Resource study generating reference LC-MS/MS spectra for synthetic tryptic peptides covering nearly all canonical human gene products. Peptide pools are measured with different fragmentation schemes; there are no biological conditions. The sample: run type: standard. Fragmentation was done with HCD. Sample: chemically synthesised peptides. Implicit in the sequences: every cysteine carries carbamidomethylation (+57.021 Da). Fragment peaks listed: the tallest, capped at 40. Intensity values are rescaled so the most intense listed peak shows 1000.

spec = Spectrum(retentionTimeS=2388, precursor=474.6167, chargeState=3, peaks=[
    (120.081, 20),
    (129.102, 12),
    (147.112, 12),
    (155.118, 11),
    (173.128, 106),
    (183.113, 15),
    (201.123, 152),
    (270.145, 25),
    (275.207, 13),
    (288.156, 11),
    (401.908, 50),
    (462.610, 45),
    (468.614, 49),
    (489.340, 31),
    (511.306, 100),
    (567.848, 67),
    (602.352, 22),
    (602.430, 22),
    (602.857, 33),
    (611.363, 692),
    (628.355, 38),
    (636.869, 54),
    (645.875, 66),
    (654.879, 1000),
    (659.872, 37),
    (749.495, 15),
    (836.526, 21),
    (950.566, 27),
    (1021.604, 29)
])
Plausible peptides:
1) ISSLANSFLTIKK	confident
Modified residues: none; Molecular formula: C65H112N16O19; Intensity explained: 90%; Bond coverage: 11 of 12
Fragment ions: 120.081 = imm F, 129.102 = y1-H2O, 147.112 = y1, 173.128 = a2, 183.113 = b2-H2O, 201.123 = b2, 270.145 = b3-H2O, 275.207 = y2, 288.156 = b3, 468.614 = precursor-H2O(3+), 489.340 = y4, 511.306 = y9(2+), 567.848 = y10(2+), 602.430 = y5, 611.363 = y11(2+), 645.875 = y12-H2O(2+), 654.879 = y12(2+), 749.495 = y6, 836.526 = y7, 950.566 = y8, 1021.604 = y9